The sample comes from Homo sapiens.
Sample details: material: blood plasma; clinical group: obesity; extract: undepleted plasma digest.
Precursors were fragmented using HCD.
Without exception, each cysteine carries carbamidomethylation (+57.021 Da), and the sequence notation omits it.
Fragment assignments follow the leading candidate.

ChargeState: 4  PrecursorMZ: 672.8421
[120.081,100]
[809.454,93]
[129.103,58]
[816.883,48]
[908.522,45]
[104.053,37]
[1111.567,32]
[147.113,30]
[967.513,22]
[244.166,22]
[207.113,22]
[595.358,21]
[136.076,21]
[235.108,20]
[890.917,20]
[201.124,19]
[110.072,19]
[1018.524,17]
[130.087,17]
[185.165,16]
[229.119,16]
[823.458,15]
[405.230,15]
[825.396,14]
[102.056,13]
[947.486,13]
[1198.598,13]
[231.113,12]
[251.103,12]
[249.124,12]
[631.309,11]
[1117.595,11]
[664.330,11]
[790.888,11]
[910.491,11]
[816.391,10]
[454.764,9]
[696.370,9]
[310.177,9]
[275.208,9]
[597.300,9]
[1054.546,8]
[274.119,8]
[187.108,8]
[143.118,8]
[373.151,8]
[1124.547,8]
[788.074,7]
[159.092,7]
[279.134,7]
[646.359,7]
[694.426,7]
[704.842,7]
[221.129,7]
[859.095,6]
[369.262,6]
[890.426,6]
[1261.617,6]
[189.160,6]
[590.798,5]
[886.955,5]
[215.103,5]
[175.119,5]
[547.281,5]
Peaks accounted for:
147.113,y1 +K
244.166,y2 +P
890.426,y14^2
129.103,y1-H2O
130.087,y1-NH3
102.056,immonium E
110.072,immonium H
120.081,immonium F
136.076,immonium Y
Best hit: QHVTLSSREIFHKGCVNCKYPK
Conf.: 60%
Measured neutral mass: 2687.339 Da